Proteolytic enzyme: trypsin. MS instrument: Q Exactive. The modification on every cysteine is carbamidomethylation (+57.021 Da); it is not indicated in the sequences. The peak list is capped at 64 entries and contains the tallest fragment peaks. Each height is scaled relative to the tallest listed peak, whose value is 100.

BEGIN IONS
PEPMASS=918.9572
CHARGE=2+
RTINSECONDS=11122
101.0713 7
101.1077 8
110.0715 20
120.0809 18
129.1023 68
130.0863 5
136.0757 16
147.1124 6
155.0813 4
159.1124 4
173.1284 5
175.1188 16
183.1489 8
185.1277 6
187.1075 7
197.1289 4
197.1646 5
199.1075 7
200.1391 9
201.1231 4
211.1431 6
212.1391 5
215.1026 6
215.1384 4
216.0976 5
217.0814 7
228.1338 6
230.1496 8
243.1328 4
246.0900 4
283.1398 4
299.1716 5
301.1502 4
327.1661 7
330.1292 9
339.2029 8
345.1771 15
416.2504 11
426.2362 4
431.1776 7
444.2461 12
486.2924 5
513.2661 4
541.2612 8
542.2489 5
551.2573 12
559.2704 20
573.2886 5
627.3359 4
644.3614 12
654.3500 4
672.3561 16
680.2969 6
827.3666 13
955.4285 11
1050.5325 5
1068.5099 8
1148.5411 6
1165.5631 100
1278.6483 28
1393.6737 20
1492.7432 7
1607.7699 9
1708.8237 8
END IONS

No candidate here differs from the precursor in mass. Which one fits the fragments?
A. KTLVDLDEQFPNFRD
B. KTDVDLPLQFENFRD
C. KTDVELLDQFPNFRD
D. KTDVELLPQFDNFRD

KTDVDLPLQFENFRD, labeled B. How many b and y ions does each candidate match? 4 for A, 16 for B, 9 for C and 9 for D.

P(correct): 99%
Annotated peaks:
1165.5631  y9+
1278.6483  y10+
559.2704  b5+
1393.6737  y11+
120.0809  imm F
672.3561  b6+
345.1771  b3+
827.3666  y6+
444.2461  b4+
551.2573  y4+
644.3614  a6+
416.2504  a4+
955.4285  y7+
330.1292  int(DVD)
1607.7699  y13+
230.1496  b2+
183.1489  int(LP-CO)
541.2612  b5-H2O+
1068.5099  y8+
339.2029  int(PLQ)
1708.8237  y14+
101.1077  a1+
1492.7432  y12+
101.0713  imm Q
217.0814  int(TD)
431.1776  int(TDVD)
327.1661  b3-H2O+
187.1075  int(DV-CO)
680.2969  y5+
211.1431  int(LP)
1148.5411  y9-NH3+
215.1026  int(DV)
212.1391  b2-H2O+
542.2489  b5-NH3+
426.2362  b4-H2O+
654.3500  b6-H2O+